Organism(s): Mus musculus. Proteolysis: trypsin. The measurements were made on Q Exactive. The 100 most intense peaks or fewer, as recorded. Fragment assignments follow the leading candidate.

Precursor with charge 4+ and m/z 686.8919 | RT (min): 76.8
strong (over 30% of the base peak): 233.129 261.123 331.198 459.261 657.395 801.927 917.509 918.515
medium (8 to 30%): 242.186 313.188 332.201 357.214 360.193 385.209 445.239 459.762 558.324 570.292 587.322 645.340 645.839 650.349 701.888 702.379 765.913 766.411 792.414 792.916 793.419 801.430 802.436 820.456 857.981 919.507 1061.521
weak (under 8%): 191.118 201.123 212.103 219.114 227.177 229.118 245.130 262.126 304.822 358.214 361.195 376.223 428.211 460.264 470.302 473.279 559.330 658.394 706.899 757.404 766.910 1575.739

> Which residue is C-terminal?
It is lysine (K).

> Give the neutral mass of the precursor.
2743.538 Da, where the mass equals 4 times (m/z − 1.00728).

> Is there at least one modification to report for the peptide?
No, none to report.

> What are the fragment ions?
331.198,y3
445.239,y4
558.324,y5
657.395,y6
820.456,y7
917.509,y8
459.261,y8++
242.186,b2
357.214,b3
470.302,b4
757.404,b7
645.340,b11++
701.888,b12++
765.913,b13++
801.430,b14++
857.981,b15++
313.188,y3-H2O
428.211,y4-NH3
792.414,b14-H2O++
792.916,b14-NH3++
201.123,DI-CO internal
212.103,NP internal
227.177,LI internal
229.118,DI internal
233.129,PY-CO internal
261.123,PY internal
360.193,PYV internal
376.223,YVL internal
473.279,IPYV internal
587.322,PYVLN internal
262.126,PY internal isotope
332.201,y3 isotope
358.214,b3 isotope
361.195,PYV internal isotope
459.762,y8++ isotope
460.264,y8++ 2nd isotope
559.330,y5 isotope
645.839,b11++ isotope
658.394,y6 isotope
766.411,b13++ isotope
766.910,b13++ 2nd isotope
801.927,b14++ isotope
918.515,y8 isotope

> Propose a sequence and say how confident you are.
LKDIASEFKEQLQALIPYVLNPSK
ID confidence: secure
Next best: none

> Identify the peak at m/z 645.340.
The peak at m/z 645.340 is assigned to b11++, which represents the first 11 residues (LKDIASEFKEQ), charge 2+.

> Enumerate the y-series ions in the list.
y3, y4, y5, y6, y7 and y8.

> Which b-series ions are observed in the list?
b2, b3, b4, b7, b11, b12, b13, b14 and b15.